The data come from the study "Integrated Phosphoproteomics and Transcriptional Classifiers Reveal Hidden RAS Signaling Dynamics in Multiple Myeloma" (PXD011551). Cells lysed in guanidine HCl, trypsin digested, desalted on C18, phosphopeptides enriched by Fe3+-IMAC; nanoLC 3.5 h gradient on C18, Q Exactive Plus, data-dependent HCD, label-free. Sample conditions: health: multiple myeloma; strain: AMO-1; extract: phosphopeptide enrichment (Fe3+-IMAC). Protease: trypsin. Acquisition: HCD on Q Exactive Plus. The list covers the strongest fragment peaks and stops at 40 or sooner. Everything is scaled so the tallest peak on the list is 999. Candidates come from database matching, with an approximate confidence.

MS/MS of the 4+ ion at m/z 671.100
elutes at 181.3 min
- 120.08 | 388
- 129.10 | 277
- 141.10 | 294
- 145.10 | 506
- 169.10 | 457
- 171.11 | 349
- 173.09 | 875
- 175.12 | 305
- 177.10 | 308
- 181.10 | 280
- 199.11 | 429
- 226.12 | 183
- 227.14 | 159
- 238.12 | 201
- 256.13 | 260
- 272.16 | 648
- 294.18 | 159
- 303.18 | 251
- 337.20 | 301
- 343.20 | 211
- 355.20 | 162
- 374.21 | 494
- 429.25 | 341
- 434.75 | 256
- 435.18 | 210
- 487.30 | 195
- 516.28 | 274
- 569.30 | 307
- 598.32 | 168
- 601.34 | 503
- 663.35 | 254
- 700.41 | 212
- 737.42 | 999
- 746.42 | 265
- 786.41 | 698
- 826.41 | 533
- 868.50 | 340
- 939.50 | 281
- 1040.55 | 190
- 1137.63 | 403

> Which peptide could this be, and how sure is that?
TAVAPSAVNLADPRT(ph)PTAPAVNLAGAR
Certainty: fairly high
Lower-ranked matches: TAVAPSAVNLADPRTPT(ph)APAVNLAGAR (very low)

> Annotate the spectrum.
y15-98^2 737.42
b2 173.09
y15^2 786.41
b3 272.16
a2 145.10
y6 601.34
y4 374.21
int AP 169.10
int PT 199.11
y12 1137.63
int AV 171.11
y9 868.50
y1 175.12
int AP-28 141.10
int PT-18 181.10
int APS 256.13
y9^2 434.75
y3 303.18
y7 700.41
b4 343.20
int PRT(ph) 435.18
int APS-18 238.12
y5 487.30
b7 598.32
int VAPS 355.20

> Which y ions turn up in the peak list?
y1, y3, y4, y5, y6, y7, y9, y12 and y15.